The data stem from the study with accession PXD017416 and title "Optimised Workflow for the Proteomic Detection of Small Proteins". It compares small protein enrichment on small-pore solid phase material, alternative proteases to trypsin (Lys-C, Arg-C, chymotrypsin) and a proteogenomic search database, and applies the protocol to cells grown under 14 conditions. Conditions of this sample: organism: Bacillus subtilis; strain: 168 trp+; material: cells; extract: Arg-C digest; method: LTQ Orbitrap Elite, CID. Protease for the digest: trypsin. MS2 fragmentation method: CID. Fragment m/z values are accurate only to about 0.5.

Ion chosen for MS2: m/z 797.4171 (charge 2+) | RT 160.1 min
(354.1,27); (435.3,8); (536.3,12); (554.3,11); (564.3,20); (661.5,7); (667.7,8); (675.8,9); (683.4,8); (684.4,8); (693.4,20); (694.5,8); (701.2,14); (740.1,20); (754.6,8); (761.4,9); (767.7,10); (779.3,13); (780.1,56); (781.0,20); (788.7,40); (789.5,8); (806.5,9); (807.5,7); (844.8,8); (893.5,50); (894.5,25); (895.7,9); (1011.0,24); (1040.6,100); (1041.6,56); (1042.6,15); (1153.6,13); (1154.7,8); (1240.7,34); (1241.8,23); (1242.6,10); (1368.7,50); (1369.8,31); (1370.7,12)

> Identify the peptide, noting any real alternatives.
PQQSIFSLEELFR
Probability correct: 99%

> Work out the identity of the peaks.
{"y8": 1040.6, "y8 iso1": 1041.6, "y7": 893.5, "y11": 1368.7, "precursor-H2O²⁺": 788.7, "y10": 1240.7, "y11 iso1": 1369.8, "b3": 354.1, "y7 iso1": 894.5, "y10 iso1": 1241.8, "y12-H2O²⁺": 740.1, "y4": 564.3, "y5": 693.4, "y9": 1153.6, "b5-H2O": 536.3, "b5": 554.3, "y6": 806.5, "y5 iso1": 694.5, "y3": 435.3, "y9 iso1": 1154.7, "b6-H2O": 683.4, "b6-NH3": 684.4}

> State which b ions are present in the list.
b3 and b5.

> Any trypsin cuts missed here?
Zero missed sites.

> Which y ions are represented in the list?
y3, y4, y5, y6, y7, y8, y9, y10 and y11.